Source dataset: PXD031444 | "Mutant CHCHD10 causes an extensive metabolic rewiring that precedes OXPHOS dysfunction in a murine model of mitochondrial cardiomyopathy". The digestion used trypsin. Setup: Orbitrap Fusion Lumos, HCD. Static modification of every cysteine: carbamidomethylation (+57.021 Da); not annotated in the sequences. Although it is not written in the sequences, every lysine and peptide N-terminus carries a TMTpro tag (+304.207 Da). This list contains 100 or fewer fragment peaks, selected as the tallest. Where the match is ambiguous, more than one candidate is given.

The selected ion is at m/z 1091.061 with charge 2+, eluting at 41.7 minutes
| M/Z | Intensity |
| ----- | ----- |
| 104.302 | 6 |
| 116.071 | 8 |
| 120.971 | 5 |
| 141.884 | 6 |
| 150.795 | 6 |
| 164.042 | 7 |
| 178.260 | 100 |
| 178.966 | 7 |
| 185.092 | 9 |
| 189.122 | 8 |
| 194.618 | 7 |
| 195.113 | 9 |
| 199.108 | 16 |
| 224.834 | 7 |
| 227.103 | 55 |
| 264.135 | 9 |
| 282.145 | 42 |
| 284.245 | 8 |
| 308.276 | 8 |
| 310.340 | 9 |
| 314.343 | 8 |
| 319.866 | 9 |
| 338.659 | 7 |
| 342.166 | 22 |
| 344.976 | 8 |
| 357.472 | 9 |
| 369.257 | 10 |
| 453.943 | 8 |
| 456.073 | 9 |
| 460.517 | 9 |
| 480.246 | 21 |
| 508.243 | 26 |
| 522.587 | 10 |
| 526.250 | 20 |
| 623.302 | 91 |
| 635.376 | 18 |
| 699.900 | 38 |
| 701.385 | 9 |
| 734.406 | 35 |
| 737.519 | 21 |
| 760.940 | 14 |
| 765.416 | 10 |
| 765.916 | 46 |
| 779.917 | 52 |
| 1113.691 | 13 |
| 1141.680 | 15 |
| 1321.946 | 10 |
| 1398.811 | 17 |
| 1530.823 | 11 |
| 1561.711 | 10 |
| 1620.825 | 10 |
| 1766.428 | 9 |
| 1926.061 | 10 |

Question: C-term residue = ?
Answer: Proline [P].

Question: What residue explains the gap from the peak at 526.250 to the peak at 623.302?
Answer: Observed difference: 97.052. Matching residue: proline (P). Residue mass: 97.053.

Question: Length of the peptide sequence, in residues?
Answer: Number of residues: 13.

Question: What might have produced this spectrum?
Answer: KFQEQECPPSPEP
Certainty: 99%

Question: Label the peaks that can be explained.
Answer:
mz,ion
116.071,y1
342.166,y3
526.250,y5
623.302,y6
737.519,b1
1141.680,b4
1398.811,b6
699.900,b6^2
779.917,b7^2
227.103,y2-H2O
508.243,y5-H2O
1113.691,a4
264.135,internal PPS-H2O
282.145,internal PPS

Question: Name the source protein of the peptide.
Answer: Ras-related protein R-Ras2 (Rras2, P62071), residues 177 to 189.

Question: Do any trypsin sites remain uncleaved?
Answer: 1 in total, after K1.

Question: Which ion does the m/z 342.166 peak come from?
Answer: Peak m/z 342.166 -> y3: the last 3 residues (PEP), charge 1+.